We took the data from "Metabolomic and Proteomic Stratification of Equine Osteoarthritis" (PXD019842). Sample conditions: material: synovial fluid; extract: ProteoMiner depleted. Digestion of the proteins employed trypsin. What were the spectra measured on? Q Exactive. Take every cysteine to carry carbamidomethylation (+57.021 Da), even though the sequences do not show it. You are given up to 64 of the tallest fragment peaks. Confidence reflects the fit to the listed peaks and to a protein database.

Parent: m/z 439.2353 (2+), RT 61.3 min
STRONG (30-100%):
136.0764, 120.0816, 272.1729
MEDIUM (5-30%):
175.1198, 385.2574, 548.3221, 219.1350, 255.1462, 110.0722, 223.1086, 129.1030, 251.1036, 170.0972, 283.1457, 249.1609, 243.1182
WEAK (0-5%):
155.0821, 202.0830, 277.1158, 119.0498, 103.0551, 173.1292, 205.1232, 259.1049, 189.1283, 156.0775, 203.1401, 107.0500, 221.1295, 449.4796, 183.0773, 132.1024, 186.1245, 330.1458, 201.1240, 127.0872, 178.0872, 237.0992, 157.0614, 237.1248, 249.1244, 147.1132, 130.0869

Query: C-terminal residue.
R, that is, arginine.

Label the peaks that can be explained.
y(1) +R 175.1198
y(2) +P 272.1729
y(3) +I 385.2574
y(4) +Y 548.3221
b(2) +(-17.03)-QA 183.0773
b(3) +F 330.1458
y(2)-NH3 255.1462
a(2) 155.0821
immonium F 120.0816
immonium Y 136.0764

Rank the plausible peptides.
* (-17.03)-QAFYIPR [0.98]

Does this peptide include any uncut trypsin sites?
No, none.

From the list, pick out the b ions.
b2 and b3.

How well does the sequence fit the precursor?
A theoretical m/z of 439.2320 puts the error at +7.6 ppm.

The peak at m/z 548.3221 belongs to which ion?
What appears at m/z 548.3221 is y(4), namely the last 4 residues (YIPR), charge 1+.